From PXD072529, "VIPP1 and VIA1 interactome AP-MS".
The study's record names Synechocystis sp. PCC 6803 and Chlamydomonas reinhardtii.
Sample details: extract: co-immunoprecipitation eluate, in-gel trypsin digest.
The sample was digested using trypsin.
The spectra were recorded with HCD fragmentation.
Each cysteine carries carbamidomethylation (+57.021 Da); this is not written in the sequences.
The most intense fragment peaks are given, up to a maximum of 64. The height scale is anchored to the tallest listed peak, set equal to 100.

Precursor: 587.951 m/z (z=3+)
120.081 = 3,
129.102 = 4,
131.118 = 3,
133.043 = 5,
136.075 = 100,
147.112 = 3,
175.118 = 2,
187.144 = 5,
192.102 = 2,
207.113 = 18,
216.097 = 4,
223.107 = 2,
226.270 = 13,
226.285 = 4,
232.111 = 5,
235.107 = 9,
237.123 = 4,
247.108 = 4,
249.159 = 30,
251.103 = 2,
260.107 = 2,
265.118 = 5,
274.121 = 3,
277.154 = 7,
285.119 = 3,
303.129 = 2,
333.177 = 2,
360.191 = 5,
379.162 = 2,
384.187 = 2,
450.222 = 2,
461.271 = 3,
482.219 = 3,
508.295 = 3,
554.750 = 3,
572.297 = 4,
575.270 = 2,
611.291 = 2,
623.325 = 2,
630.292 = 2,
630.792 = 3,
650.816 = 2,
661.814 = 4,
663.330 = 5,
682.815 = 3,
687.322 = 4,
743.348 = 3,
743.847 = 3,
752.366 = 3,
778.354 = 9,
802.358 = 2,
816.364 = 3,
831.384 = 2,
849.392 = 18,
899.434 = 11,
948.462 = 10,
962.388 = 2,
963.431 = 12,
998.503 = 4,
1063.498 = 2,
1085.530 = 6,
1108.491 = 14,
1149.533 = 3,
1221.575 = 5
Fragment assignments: 147.112 = y1 +K; 333.177 = y3 +AD; 461.271 = y4 +K; 663.330 = y6 +SD; 778.354 = y7 +D; 849.392 = y8 +A; 948.462 = y9 +V; 1108.491 = y10 +C; 554.750 = y10 2+; 1221.575 = y11 +L; 611.291 = y11 2+; 661.814 = y12 2+ +T; 743.348 = y13 2+ +Y; 277.154 = b2 +YL; 129.102 = y1-H2O; 831.384 = y8-H2O; 249.159 = a2; 232.111 = int(CV-CO); 237.123 = int(YT-CO); 247.108 = int(YT-H2O); 260.107 = int(CV); 265.118 = int(YT); 274.121 = int(LC); 133.043 = immonium C(cam); 136.075 = immonium Y; 743.847 = y13 2+ M+1
Best candidate: YLYTLCVADSDKADK, near certain
Calculated monoisotopic mass: 1760.8291 Da; Matched intensity: 62%; Bond coverage: 11 of 14; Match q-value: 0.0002; From protein: 60S ribosomal protein L38 (CHLRE_07g325746v5, Q8GUQ9); Position in protein: 41-55